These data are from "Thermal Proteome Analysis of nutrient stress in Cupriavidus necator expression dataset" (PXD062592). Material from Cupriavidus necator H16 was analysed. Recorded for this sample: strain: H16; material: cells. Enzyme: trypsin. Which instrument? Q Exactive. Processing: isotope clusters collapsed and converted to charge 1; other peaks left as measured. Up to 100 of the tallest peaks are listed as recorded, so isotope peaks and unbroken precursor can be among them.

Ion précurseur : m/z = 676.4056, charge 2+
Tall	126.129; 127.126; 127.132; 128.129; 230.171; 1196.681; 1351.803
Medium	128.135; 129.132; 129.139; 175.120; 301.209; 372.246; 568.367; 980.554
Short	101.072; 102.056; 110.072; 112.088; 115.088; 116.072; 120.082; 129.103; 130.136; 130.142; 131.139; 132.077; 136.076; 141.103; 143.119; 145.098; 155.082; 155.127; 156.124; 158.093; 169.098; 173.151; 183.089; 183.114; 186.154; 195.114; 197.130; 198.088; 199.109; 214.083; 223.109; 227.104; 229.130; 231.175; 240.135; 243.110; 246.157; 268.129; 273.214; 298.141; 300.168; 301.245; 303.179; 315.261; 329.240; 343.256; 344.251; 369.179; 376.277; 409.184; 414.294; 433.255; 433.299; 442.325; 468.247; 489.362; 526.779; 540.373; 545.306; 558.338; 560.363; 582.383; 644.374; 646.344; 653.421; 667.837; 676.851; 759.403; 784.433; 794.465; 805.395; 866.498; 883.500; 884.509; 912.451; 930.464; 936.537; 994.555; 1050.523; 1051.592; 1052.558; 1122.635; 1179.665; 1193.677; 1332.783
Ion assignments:
m/z 175.120: y1
m/z 246.157: y2
m/z 558.338: y6
m/z 784.433: y8
m/z 883.500: y9
m/z 980.554: y10
m/z 1051.592: y11
m/z 301.209: b1
m/z 372.246: b2
m/z 568.367: b4
m/z 794.465: b6
m/z 936.537: b8
m/z 158.093: y1-17
m/z 229.130: y2-17
m/z 300.168: y3-17
m/z 433.255: y9-18(2+)
m/z 273.214: a1
m/z 344.251: a2
m/z 540.373: a4
m/z 1351.803: prec
m/z 298.141: PEA internal
m/z 369.179: PEAA internal
m/z 468.247: PEAAV internal
m/z 102.056: imm(E)
m/z 112.088: imm(R-17)
m/z 230.171: intact tag
m/z 126.129: reporter ion
m/z 127.126: reporter ion
m/z 127.132: reporter ion
m/z 128.129: reporter ion
m/z 128.135: reporter ion
m/z 129.132: reporter ion
m/z 129.139: reporter ion
m/z 130.136: reporter ion
m/z 130.142: reporter ion
m/z 131.139: reporter ion
m/z 231.175: intact tag iso1
m/z 884.509: y9 iso1
Assignment: [+229.1629]-AAPVPEAAVAAR, strong
Theoretical neutral mass: 1350.7822 Da | Error: +10.7 ppm | Share of listed intensity explained: 72% | Cleavages seen: 8 of 11 | Order not fixed by the main ion series: P5-E6, V9-A10